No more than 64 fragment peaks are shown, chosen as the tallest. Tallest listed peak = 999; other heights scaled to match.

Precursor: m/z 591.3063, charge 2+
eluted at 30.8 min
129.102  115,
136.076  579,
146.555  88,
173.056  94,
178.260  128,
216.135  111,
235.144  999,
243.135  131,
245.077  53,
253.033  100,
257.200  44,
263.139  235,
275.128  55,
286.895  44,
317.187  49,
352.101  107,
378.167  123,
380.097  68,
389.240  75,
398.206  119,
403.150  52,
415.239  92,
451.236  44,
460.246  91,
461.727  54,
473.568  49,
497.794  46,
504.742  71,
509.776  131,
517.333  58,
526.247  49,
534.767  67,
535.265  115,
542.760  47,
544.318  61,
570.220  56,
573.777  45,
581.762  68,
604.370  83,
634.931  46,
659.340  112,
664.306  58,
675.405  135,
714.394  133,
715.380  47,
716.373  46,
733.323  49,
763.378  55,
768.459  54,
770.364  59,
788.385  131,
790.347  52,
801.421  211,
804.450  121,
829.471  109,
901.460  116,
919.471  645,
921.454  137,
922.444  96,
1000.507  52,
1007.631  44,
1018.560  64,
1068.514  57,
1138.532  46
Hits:
#1 YVDEASKKEI | 0.99
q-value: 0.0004
Stretches of unproven order: E9-I10
Interpreted peaks:
136.076,imm(Y)
216.135,internal SK
235.144,a2
243.135,y2-H2O
245.077,internal DE
257.200,internal KK
263.139,b2
378.167,b3
389.240,y3
403.150,internal DEAS
451.236,y8-H2O²⁺
460.246,y8²⁺
509.776,y9²⁺
517.333,y4
604.370,y5
675.405,y6
804.450,y7
901.460,y8-H2O
919.471,y8
921.454,b8
1018.560,y9

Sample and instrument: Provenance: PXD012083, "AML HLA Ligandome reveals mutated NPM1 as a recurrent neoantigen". Species of origin: Homo sapiens. Sample details: clinical group: acute myeloid leukemia; extract: HLA-bound peptides (immunoprecipitation). The experiment did not involve protease digestion of the sample. Peptide fragmentation: HCD.